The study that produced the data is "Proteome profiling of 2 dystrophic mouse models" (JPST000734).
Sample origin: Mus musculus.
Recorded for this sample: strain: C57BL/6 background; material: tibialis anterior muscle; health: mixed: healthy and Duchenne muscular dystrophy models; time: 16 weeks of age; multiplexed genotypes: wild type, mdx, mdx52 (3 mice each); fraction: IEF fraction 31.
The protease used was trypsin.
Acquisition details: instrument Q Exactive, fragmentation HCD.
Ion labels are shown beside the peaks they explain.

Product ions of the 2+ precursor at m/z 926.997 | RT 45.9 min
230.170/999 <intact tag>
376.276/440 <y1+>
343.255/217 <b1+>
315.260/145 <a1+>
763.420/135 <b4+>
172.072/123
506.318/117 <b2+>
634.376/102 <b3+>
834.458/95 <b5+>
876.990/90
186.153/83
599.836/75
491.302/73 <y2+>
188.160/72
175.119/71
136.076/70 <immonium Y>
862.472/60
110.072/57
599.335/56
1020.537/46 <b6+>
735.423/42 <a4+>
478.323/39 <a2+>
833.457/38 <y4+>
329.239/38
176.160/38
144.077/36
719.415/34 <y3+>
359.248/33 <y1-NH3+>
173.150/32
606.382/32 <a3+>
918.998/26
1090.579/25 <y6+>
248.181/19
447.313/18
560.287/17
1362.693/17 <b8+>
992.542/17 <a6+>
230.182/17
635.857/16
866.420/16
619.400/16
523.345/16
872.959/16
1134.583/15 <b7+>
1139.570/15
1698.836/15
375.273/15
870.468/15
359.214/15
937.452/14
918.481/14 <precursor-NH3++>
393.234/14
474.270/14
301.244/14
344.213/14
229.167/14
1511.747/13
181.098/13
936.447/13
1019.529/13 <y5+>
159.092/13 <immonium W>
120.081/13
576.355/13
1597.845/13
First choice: [TMT6plex]-LYQEAWNK[Succinyl]DK[TMT6plex] (high, 90%)
Elemental formula: C79[13C]8H131N17[15N]2O25
Calculated monoisotopic mass: 1851.9773 Da
Protein's organism: Mus musculus
Order not fixed by the main ion series: none